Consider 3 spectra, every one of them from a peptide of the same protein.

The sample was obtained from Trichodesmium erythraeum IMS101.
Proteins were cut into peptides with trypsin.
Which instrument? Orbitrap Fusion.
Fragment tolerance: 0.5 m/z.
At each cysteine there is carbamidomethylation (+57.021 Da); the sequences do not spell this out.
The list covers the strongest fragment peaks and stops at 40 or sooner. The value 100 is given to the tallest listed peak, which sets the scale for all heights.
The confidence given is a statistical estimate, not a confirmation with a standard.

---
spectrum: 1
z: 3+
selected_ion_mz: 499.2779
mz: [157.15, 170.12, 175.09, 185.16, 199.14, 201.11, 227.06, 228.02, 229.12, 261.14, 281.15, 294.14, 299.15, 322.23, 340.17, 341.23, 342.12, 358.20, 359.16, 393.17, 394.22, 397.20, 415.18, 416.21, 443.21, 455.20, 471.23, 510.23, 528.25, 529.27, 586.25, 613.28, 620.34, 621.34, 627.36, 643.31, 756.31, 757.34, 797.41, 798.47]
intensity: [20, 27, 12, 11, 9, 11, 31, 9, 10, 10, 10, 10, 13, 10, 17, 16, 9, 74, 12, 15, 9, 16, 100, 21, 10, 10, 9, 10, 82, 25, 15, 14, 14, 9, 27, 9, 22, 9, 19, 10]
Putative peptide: IDPEMIGLVIGPGGK - 0.99
Identified fragments: {"a2": 201.11, "b2": 229.12, "y3": 261.14, "y4-H2O": 340.17, "y4": 358.20, "y4 13C": 359.16, "y5-H2O": 397.20, "y5": 415.18, "y5 13C": 416.21, "b4": 455.20, "y6-H2O": 510.23, "y6": 528.25, "y6 13C": 529.27, "b5": 586.25, "y7": 627.36, "b7": 756.31, "b7 13C": 757.34, "y9": 797.41, "y9 13C": 798.47}

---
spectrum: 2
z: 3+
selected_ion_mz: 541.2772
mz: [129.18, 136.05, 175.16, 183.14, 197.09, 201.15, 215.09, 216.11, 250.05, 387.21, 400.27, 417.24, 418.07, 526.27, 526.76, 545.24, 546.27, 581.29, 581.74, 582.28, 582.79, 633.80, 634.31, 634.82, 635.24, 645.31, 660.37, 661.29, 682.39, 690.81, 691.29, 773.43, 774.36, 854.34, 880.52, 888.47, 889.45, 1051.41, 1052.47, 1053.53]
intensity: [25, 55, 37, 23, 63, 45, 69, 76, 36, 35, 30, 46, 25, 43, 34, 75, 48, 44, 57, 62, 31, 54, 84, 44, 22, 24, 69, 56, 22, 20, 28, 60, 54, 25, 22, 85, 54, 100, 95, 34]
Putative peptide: EILSQYDLDKNQR - 0.99
Identified fragments: {"imm Y": 136.05, "y1": 175.16, "a2": 215.09, "y6^2": 387.21, "y3-NH3": 400.27, "y3": 417.24, "y8^2": 526.27, "y4": 545.24, "y10^2": 633.80, "y5": 660.37, "y11^2": 690.81, "y6": 773.43, "y7": 888.47, "y7 13C": 889.45, "y8": 1051.41}

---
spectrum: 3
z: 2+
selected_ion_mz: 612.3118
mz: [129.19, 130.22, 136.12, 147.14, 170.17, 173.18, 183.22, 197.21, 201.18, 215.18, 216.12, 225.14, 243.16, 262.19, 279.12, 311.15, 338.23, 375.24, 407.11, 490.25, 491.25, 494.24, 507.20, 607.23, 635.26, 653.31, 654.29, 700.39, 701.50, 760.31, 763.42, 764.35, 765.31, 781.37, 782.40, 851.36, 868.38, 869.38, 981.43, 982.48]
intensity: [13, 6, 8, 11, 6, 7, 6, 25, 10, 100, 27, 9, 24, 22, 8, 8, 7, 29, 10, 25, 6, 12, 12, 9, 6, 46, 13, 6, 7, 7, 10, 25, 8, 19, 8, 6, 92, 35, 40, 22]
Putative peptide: EILSQYDLDK - 0.99
Identified fragments: {"y1-H2O": 129.19, "imm Y": 136.12, "y1": 147.14, "a2": 215.18, "b2-H2O": 225.14, "b2": 243.16, "y2": 262.19, "b3-H2O": 338.23, "y3": 375.24, "y4": 490.25, "y5-H2O": 635.26, "y5": 653.31, "y5 13C": 654.29, "y6-H2O": 763.42, "y6-NH3": 764.35, "y6-NH3 13C": 765.31, "y6": 781.37, "y6 13C": 782.40, "y7-NH3": 851.36, "y7": 868.38, "y7 13C": 869.38, "y8": 981.43, "y8 13C": 982.48}

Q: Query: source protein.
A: Polyribonucleotide nucleotidyltransferase (pnp, Q115K2).

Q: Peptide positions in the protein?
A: EILSQYDLDK (254-263), EILSQYDLDKNQR (254-266), IDPEMIGLVIGPGGK (570-584).

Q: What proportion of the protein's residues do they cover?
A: Together they cover 28 out of 717 residues (4%).